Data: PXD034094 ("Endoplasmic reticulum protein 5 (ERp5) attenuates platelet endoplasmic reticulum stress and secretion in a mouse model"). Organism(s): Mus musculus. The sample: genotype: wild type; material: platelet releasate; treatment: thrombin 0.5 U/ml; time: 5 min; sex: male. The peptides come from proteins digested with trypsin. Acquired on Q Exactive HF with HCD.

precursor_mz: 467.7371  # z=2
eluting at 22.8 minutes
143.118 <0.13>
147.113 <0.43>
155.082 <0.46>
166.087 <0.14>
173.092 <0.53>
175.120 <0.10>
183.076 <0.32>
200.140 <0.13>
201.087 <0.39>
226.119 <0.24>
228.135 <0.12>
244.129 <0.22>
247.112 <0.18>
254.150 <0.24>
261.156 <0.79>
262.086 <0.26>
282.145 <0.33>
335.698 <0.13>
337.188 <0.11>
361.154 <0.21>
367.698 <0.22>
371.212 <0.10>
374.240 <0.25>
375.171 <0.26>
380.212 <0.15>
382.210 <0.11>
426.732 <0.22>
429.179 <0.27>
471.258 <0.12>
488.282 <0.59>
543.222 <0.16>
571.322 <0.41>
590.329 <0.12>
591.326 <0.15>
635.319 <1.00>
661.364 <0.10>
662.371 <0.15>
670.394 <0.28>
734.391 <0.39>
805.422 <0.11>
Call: EAVM[Oxidation]NINK, probability 99%
Mods: oxidation on M4
Formula: C38H67N11O14S
Calculated monoisotopic mass: 933.4590 Da
Precursor error: +0.7 ppm
Intensity explained: 74%
Bonds covered: 7 of 7
Taxon: Mus musculus
Residues the ladder does not order: none
Fragment assignments: y1 = 147.113, a2 = 173.092, b2-H2O = 183.076, int NI-CO = 200.140, b2 = 201.087, int NI = 228.135, y2-NH3 = 244.129, int VM[Oxidation] = 247.112, y2 = 261.156, int M[Oxidation]N = 262.086, b3-H2O = 282.145, y6-CH4SO^2+ = 335.698, int VM[Oxidation]N = 361.154, y6^2+ = 367.698, y3 = 374.240, int M[Oxidation]NI = 375.171, b4-H2O = 429.179, y4-NH3 = 471.258, y4 = 488.282, b5-H2O = 543.222, y5-CH4SO = 571.322, y5 = 635.319, y6 = 734.391, y7 = 805.422